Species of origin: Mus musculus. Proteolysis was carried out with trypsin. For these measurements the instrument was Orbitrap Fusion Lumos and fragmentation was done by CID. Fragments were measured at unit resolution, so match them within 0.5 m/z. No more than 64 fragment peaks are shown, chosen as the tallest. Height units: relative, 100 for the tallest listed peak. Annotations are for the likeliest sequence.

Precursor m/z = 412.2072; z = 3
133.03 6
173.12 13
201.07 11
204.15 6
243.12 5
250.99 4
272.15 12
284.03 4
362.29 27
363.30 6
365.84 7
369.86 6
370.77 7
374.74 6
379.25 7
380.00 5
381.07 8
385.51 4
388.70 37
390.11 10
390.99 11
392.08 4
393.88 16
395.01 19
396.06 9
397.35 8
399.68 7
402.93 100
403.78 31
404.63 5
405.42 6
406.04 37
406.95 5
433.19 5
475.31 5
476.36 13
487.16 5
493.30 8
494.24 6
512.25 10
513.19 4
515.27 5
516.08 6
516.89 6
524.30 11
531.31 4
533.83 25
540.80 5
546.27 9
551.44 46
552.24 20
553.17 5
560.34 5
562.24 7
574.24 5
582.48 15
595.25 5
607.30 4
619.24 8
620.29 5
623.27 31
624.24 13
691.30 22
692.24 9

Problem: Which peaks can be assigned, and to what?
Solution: 204.15 y(2)+, 284.03 b(3)+, 362.29 y(7)++, 388.70 y(11)+++, 397.35 b(4)+, 402.93 b(8)++, 476.36 y(9)++, 487.16 y(5)+, 512.25 b(5)+, 513.19 b(5)+ M+1, 533.83 y(10)++, 582.48 y(11)++

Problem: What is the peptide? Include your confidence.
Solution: APDIDVHGPEGK
Estimated confidence: confident, 99%
Alternatives: none

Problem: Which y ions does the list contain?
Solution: y2, y5, y7, y9, y10 and y11.

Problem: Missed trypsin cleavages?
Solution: The peptide contains none.

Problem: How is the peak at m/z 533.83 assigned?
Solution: The ion y(10)++ gives the peak at m/z 533.83; it corresponds to the last 10 residues (DIDVHGPEGK), charge 2+.

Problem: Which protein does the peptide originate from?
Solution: AHNAK nucleoprotein (Ahnak, E9Q616), residues 2992 to 3003.